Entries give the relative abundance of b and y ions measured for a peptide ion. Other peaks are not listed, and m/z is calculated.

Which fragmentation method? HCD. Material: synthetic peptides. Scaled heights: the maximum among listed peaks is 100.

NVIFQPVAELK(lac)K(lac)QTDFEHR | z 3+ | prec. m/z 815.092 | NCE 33
175.119 [23] y1
214.119 [100] b2
312.178 [32] y2
327.203 [51] b3
441.220 [11] y3
474.271 [6] b4
566.773 [2] y8++
588.289 [31] y4
656.369 [1] b11++
666.831 [4] y9++
703.316 [15] y5
723.373 [7] y10++
787.894 [6] y11++
804.363 [36] y6
820.456 [2] b13++
823.413 [18] y12++
869.488 [7] b8
872.947 [4] y13++
921.473 [84] y14++
932.422 [46] y7
985.503 [4] y15++
1059.037 [8] y16++
1132.538 [68] y8
1332.654 [43] y9
1445.738 [27] y10
1574.781 [20] y11
1645.818 [24] y12
1744.886 [5] y13
1841.939 [23] y14

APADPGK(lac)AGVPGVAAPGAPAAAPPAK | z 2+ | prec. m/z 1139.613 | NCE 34
147.113 [6] y1
169.097 [5] b2
240.134 [7] b3
315.203 [14] y3
355.161 [14] b4
412.255 [100] y4
483.293 [11] y5
554.330 [23] y6
709.352 [19] b7
722.420 [28] y8
780.389 [13] b8
936.479 [29] b10
947.531 [34] y11
1018.568 [8] y12
1331.695 [6] b15
1342.748 [52] y16
1498.838 [7] y18
1569.875 [6] y19

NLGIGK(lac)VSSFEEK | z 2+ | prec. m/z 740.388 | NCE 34
147.113 [7] y1
228.134 [100] b2
276.155 [13] y2
285.156 [60] b3
328.192 [1] b6++
398.240 [3] b4
405.198 [7] y3
455.261 [2] b5
513.261 [2] y8++
541.772 [1] y9++
552.266 [13] y4
639.298 [17] y5
655.377 [2] b6
726.330 [51] y6
825.399 [38] y7
1025.515 [10] y8
1082.536 [81] y9
1195.620 [11] y10
1252.642 [42] y11

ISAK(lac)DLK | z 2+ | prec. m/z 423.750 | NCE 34
147.113 [16] y1
201.123 [13] b2
260.197 [31] y2
272.160 [6] b3
375.224 [21] y3
472.277 [2] b4
575.340 [18] y4
587.304 [5] b5
646.377 [33] y5
733.409 [100] y6

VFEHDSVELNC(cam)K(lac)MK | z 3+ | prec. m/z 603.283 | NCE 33
147.113 [40] y1
247.144 [9] b2
278.153 [28] y2
314.640 [2] b5++
358.156 [6] b6++
407.690 [3] b7++
472.211 [4] b8++
478.269 [51] y3
513.246 [16] b4
590.789 [5] y9++
628.273 [34] b5
665.790 [3] b11++
715.305 [87] b6
716.832 [8] y11++
814.373 [49] b7
943.416 [100] b8
1056.500 [11] b9
1093.538 [4] y8
1170.543 [6] b10
1330.573 [4] b11

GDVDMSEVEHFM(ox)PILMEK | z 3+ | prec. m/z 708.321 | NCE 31
147.113 [100] y1
173.056 [32] b2
272.124 [18] b3
276.155 [40] y2
407.196 [58] y3
512.764 [2] y8++
520.280 [48] y4
550.222 [1] b10++
581.293 [33] y9++
645.815 [3] y10++
695.349 [24] y11++
697.274 [4] b12++
734.266 [3] b7
759.870 [30] y12++
803.386 [36] y13++
868.906 [25] y14++
926.420 [15] y15++
975.954 [13] y16++
1024.521 [1] y8
1161.579 [8] y9
1290.622 [1] y10
1389.691 [8] y11
1518.733 [4] y12

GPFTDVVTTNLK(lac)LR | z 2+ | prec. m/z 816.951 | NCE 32
155.081 [41] b2
175.119 [21] y1
288.203 [6] y2
302.150 [14] b3
403.198 [7] b4
459.274 [1] y7++
488.319 [5] y3
518.225 [12] b5
558.343 [1] y9++
601.403 [5] y4
617.293 [7] b6
673.354 [1] b12++
715.446 [6] y5
716.361 [4] b7
788.441 [2] y13++
816.494 [100] y6
917.541 [50] y7
1016.610 [54] y8
1115.678 [19] y9
1230.705 [16] y10
1331.753 [21] y11
1345.700 [1] b12
1458.784 [1] b13
1478.821 [6] y12